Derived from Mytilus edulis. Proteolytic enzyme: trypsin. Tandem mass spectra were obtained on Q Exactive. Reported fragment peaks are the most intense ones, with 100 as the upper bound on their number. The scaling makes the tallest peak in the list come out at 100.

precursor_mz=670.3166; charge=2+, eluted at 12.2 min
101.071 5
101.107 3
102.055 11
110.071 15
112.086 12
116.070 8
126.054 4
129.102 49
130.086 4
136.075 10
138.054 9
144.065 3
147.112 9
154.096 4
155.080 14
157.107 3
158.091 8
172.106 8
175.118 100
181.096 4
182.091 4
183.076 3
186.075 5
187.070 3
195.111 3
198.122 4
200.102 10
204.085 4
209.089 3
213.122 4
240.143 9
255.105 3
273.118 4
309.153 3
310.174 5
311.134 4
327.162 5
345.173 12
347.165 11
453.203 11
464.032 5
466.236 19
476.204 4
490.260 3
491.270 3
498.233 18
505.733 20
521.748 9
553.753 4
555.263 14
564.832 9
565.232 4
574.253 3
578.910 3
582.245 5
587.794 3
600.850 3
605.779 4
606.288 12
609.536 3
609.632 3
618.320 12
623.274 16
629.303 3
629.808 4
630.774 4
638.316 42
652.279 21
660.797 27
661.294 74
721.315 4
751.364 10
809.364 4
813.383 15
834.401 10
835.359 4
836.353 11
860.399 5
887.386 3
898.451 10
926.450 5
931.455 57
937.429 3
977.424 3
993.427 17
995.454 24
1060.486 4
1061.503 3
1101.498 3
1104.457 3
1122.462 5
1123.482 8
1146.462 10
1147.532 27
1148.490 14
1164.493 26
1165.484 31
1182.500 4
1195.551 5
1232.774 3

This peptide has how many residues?
Its length is 11 residues.

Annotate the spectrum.
175.118 [y1+], 347.165 [y3+], 476.204 [y4+], 623.274 [y5+], 751.364 [y6+], 995.454 [y8+], 498.233 [y8++], 345.173 [b3+], 157.107 [y1-H2O+], 158.091 [y1-NH3+], 273.118 [y2-NH3+], 834.401 [y7-CH4SO+], 931.455 [y8-CH4SO+], 553.753 [y9-H2O++], 1147.532 [y10-CH4SO+], 198.122 [b2-H2O+], 327.162 [b3-H2O+], 1148.490 [b10-NH3+], 574.253 [b10-H2O++], 101.107 [a1+], 638.316 [prec-CH4SO++], 102.055 [Imm-E], 112.086 [Imm-R-NH3]

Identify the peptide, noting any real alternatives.
KSEPM[Oxidation]KFEGDR, probability 99%

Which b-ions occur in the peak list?
b3.

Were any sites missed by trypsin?
After K1 and K6; 2 in total.

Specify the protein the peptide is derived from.
Protein disulfide-isomerase (MEDL_18638, A0A8S3RB33), residues 584 to 594.

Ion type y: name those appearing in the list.
y1, y3, y4, y5, y6 and y8.